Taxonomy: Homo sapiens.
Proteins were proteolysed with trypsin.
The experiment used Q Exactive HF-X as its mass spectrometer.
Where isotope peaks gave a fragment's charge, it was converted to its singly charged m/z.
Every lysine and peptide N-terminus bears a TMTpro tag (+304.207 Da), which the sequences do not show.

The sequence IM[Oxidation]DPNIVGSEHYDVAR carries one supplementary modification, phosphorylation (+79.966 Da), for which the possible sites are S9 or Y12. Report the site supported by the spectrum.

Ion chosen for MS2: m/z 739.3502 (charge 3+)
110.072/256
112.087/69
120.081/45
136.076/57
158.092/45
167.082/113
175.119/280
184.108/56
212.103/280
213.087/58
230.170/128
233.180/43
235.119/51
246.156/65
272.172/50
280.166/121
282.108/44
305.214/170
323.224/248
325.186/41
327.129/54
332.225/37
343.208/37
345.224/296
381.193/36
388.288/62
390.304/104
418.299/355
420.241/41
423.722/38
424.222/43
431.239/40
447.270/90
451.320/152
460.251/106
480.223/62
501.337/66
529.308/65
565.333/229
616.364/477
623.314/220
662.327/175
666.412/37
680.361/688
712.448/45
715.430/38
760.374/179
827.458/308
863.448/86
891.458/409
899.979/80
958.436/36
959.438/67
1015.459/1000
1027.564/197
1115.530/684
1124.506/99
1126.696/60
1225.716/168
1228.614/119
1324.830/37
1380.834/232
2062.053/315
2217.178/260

IM[Oxidation]DPNIVGS[Phospho]EHYDVAR, modified at S9. For y5 at 623.314 and y6 at 760.374, S9 gives a match and placement on Y12 gives none.

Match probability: 99%
Fragment assignments: {"110.07": "imm(H)", "112.09": "imm(R-17)", "136.08": "imm(Y)", "158.09": "y1-17", "175.12": "y1", "184.11": "int. PN-28", "212.10": "int. PN", "213.09": "int. DP", "246.16": "y2", "305.21": "tag ion", "325.19": "int. PNI", "327.13": "int. DPN", "345.22": "y3", "390.30": "a1", "418.30": "b1", "460.25": "y4", "501.34": "b2-64", "565.33": "b2", "616.36": "b3-64", "623.31": "y5", "680.36": "b3", "760.37": "y6", "827.46": "b5-64", "891.46": "b5", "958.44": "y8-98", "1015.46": "y9-98"}